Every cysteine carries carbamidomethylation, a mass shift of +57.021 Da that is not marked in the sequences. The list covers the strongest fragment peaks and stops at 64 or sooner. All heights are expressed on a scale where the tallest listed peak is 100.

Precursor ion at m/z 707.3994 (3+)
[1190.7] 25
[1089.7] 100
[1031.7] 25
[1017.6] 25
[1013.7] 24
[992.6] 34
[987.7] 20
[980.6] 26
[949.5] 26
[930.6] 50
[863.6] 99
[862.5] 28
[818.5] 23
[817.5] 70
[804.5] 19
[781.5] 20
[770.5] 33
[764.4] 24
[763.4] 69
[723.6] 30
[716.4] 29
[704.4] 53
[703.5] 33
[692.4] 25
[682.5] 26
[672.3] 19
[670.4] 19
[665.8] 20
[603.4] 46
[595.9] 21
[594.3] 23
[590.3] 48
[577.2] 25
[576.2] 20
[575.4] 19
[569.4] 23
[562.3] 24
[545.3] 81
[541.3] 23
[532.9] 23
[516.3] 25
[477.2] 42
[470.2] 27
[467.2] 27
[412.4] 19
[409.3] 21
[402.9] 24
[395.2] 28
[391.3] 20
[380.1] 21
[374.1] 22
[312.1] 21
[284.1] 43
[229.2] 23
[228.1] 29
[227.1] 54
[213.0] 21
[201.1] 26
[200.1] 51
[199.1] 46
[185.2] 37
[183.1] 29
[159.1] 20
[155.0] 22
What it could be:
#1 NLPLHELITPEFISTFIK(+8) - confident
Error: -2.1 ppm | Matched intensity: 40% | Cleavages seen: 11 of 17 | Source protein: Ribonuclease P protein subunit p40 (RPP40, O75818) | Measured neutral mass: 2119.176 Da | Order not shown by the fragments: N1-H5, T15-I17
Assigned peaks: y(9) (1089.7); y(7) (863.6); y(9)²⁺ (545.3); b(7) (817.5); b(6) (704.4); a(2) (200.1); b(8) (930.6); y(5) (603.4); y(8) (992.6); y(6) (716.4); y(4) (516.3); y(10) (1190.7); b(9) (1031.7); b(9)-H2O (1013.7); b(7) isotope (818.5); y(1) (155.0); b(7)²⁺ (409.3); y(10)²⁺ (595.9); b(5) (575.4)

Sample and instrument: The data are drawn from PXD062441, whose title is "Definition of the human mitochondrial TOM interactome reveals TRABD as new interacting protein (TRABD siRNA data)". Organism(s): Homo sapiens. The sample: strain: HEK293 Flp-In T-REx; material: whole cell lysate; medium: SILAC DMEM high glucose with 10% dialyzed FBS; time: 72 h after siRNA transfection; silac mix: TRABD siRNA versus non-targeting siRNA. The digestion used trypsin. Peptides were fragmented with HCD and the spectra were recorded on Orbitrap Ascend. Fragments were measured at unit resolution, so match them within 0.5 m/z.